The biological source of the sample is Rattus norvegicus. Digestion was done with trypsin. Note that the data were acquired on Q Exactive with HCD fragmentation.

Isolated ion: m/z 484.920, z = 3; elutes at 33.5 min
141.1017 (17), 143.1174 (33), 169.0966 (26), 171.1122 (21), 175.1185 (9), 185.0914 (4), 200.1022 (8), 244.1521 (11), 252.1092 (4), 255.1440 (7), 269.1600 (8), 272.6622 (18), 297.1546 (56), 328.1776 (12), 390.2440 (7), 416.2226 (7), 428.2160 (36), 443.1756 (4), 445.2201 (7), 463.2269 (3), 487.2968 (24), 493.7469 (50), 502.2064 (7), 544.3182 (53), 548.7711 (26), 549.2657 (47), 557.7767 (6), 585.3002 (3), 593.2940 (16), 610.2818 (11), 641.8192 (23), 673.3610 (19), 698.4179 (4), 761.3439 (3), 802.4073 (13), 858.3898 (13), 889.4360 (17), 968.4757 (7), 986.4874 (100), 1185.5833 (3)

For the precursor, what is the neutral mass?
Neutral mass = 3 × (m/z − 1.00728) = 1451.738 Da.

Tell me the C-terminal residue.
The residue is lysine (K).

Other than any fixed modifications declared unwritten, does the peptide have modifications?
None to report.

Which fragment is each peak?
y3+ +SRK at 390.2440, y4+ +P at 487.2968, y4++ at 244.1521, y5+ +G at 544.3182, y5++ at 272.6622, y6+ +E at 673.3610, y7+ +E at 802.4073, y8+ +S at 889.4360, y8++ at 445.2201, y9+ +P at 986.4874, y9++ at 493.7469, y10++ +Q at 557.7767, y11+ +A at 1185.5833, y11++ at 593.2940, y12++ +P at 641.8192, y12+++ at 428.2160, b2+ +VA at 171.1122, y6-H2O++ at 328.1776, y9-H2O+ at 968.4757, y10-H2O++ at 548.7711, y10-NH3++ at 549.2657, a2+ at 143.1174, int. AP-CO at 141.1017, int. AP at 169.0966, int. PS at 185.0914, int. AQ at 200.1022, int. PAQ at 297.1546, int. PSEE at 443.1756, int. PAQPSE at 610.2818

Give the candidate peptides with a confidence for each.
- VAPAQPSEEGPSRK, probability 0.99